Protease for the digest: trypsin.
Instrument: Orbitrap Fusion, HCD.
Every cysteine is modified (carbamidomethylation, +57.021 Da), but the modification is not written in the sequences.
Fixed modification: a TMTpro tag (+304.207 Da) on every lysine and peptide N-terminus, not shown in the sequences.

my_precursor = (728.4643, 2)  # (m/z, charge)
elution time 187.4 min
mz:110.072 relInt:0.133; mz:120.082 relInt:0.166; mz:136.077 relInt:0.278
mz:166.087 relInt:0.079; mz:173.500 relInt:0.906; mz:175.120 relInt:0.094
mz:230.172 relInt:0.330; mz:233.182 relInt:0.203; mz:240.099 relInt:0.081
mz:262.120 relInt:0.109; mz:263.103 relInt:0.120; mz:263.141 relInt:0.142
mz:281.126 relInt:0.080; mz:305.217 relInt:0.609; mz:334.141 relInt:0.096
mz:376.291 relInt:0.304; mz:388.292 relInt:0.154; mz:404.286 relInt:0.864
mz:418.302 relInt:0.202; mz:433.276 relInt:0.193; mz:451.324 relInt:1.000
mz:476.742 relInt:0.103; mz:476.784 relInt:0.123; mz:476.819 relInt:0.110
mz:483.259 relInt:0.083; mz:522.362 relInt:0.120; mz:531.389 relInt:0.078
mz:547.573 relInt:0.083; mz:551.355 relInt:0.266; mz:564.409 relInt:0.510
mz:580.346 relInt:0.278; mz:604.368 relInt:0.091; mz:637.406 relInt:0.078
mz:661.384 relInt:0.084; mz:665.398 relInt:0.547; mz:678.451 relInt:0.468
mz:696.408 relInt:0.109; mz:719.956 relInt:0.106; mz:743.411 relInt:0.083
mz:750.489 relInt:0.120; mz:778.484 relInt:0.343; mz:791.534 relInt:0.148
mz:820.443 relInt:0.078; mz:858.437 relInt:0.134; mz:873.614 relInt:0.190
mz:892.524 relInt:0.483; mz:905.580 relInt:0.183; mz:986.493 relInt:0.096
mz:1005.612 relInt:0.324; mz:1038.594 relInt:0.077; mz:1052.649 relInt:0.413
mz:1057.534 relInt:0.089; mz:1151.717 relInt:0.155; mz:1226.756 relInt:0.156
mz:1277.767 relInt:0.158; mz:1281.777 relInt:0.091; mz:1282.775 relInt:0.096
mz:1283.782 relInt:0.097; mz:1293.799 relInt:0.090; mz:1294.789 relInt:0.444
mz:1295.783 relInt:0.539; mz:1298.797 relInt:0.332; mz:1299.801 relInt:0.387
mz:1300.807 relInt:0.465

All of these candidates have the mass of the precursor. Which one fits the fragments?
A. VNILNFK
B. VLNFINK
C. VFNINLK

Final answer: C, VFNINLK.

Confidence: high
Assigned peaks:
mz,ion
120.082,immonium F
262.120,int FN
305.217,cleaved tag
376.291,a1
404.286,b1
451.324,y1
551.355,b2
564.409,y2
637.406,a3
665.398,b3
678.451,y3
719.956,precursor-NH3++
750.489,a4
778.484,b4
791.534,y4
892.524,b5
905.580,y5
1005.612,b6
1052.649,y6